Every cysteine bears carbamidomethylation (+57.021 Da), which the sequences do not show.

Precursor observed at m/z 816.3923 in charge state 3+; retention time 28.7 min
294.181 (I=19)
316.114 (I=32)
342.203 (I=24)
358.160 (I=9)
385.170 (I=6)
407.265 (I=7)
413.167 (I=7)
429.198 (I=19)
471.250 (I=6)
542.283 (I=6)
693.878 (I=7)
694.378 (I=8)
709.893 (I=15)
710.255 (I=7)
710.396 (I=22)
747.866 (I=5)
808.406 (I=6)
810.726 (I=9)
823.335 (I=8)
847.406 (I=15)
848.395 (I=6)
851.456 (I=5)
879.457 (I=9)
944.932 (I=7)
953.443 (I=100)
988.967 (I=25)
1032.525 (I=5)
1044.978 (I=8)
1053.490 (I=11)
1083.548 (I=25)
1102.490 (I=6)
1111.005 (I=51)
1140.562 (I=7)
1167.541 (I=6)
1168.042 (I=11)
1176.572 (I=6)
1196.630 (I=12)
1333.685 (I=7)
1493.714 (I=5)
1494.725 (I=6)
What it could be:
  LLDEAPDAECHLGFAENSALFK: 99%
Theoretical neutral mass: 2446.1475 Da | Mass error: +3.1 ppm | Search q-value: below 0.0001 | Source protein: Beta sliding clamp (BHS09_01145, A0AAE6FUW3) | Observed mass: 2446.155 Da
Assignments: 953.443 (y17++); 1111.005 (y20++); 316.114 (internal-DEA); 1083.548 (y10); 988.967 (y18++); 342.203 (b3); 429.198 (internal-LDEA); 294.181 (y2); 847.406 (y15++); 1196.630 (y11); 1053.490 (y19++); 1168.042 (y21++ iso1); 879.457 (y8); 358.160 (internal-LDE); 1044.978 (y19-NH3++); 1333.685 (y12); 710.255 (internal-PDAECH); 944.932 (y17-NH3++); 407.265 (y3); 413.167 (internal-DEAP); 1102.490 (y20-NH3++); 1167.541 (y21++); 1494.725 (y13 iso1); 542.283 (b5); 471.250 (b4); 1493.714 (y13)

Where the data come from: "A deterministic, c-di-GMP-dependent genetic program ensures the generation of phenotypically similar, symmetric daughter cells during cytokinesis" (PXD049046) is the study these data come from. The material is from Myxococcus xanthus. Sample details: material: cells; treatment: biotin 100 µM and cephalexin 35 µg/ml; time: 4 h; medium: 1% CTT liquid medium; extract: streptavidin enrichment of biotinylated proteins, on-bead tryptic digest. The enzyme used for digestion was trypsin. Spectra from Orbitrap Exploris 480, fragmentation method HCD.